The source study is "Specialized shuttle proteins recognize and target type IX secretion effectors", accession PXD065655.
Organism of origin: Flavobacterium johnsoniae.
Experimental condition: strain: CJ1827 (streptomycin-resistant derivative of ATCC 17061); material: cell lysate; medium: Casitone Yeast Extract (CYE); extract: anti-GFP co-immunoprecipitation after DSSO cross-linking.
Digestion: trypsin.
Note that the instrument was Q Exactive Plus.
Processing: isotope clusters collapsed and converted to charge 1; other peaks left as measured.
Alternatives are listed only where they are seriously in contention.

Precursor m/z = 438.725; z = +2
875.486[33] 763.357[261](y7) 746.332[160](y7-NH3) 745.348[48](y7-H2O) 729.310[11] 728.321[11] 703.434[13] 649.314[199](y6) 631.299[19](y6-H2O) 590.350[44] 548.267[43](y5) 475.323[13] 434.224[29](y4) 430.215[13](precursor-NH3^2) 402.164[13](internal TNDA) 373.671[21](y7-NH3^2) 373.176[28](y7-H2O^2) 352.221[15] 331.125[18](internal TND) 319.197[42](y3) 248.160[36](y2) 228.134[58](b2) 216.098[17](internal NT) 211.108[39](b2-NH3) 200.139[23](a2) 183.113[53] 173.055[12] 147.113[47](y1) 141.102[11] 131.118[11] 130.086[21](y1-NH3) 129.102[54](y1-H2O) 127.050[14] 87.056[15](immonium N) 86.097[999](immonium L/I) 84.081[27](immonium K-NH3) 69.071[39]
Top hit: INTNDATK (0.99)
Molecular formula: C35H61N11O15
Monoisotopic mass: 875.4349 Da
Intensity explained: 89%
Bond coverage: 7 of 7
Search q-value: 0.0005
Precursor neutral mass: 875.435 Da
Order not shown by the fragments: none